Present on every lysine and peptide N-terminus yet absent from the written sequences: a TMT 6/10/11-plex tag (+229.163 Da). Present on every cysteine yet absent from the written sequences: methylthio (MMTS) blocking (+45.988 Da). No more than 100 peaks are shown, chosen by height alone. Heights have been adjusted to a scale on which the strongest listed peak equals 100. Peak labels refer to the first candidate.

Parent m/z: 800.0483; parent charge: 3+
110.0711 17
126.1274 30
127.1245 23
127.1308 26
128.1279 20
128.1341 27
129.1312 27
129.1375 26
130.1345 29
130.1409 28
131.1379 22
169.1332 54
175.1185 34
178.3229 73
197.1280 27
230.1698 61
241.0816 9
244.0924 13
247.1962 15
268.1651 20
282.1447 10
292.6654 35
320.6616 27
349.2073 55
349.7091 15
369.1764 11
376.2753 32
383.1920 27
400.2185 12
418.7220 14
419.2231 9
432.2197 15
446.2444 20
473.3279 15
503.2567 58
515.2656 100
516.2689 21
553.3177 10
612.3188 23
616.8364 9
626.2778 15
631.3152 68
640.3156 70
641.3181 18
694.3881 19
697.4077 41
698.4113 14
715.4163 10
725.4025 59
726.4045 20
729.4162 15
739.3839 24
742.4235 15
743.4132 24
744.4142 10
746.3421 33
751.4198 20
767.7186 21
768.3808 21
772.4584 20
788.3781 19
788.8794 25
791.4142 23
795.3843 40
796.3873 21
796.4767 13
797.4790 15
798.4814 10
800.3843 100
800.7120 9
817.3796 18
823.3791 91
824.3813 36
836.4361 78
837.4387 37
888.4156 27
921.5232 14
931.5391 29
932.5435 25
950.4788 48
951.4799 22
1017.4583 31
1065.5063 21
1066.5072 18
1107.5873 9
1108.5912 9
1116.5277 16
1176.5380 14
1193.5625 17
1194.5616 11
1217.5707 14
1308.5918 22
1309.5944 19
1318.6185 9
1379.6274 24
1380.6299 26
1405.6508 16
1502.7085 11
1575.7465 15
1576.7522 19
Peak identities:
ion	m/z
y1 +R	175.12
y3 +QE	432.22
y4 +A	503.26
y5 +H	640.32
y5++	320.66
y6 +V	739.38
y7 +P	836.44
y7++	418.72
y8 +N	950.48
y9 +D	1065.51
y10 +Q	1193.56
y11 +D	1308.59
y12 +A	1379.63
y14 +PV	1575.75
y14++	788.38
b2 +SE	446.24
b5 +S[+79.9663]PI	823.38
y10-NH3	1176.54
b3-H3PO4	515.27
b4-H3PO4	612.32
b5-H3PO4	725.40
b7-H3PO4	921.52
b9-H3PO4	1107.59
a5	795.38
internal PV-CO	169.13
internal PV	197.13
internal DQ	244.09
internal PVA	268.17
internal PVAD	383.19
internal PVADQD	626.28
imm H	110.07
tag ion	230.17
tag reporter	126.13
tag reporter	127.12
tag reporter	127.13
tag reporter	128.13
tag reporter	128.13
tag reporter	129.13
tag reporter	129.14
tag reporter	130.13
tag reporter	130.14
tag reporter	131.14
y7++ iso1	419.22
b3-H3PO4 iso1	516.27
y5 iso1	641.32
b5-H3PO4 iso1	726.40
y14++ iso1	788.88
a5 iso1	796.39
b5 iso1	824.38
y7 iso1	837.44
y8 iso1	951.48
y9 iso1	1066.51
b9-H3PO4 iso1	1108.59
y10 iso1	1194.56
y11 iso1	1309.59
y12 iso1	1380.63
y14 iso1	1576.75
Possible identities: {"SES[+79.9663]PIPVADQDNPVHAQER": "secure"}
Modified residues: phosphorylation on S3 | Mass error: +2.7 ppm | Explained intensity: 62% | Bond coverage: 13 of 18 | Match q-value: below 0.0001 | Protein match: Zinc finger BED domain-containing protein 6 (Zbed6, D2EAC2) | Protein positions: 381-399 | Taxon: Mus musculus | Neutral mass: 2397.123 Da

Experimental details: Species: Mus musculus. Experimental condition: strain: C57BL/6J; material: quadriceps muscle; extract: TiO2 phosphopeptide enrichment (acetyl-lysine flow-through); sex: female; mixed groups: young, aged, aged + Corylin, pooled reference. Proteolysis was carried out with trypsin. The instrument used was Orbitrap Fusion Lumos.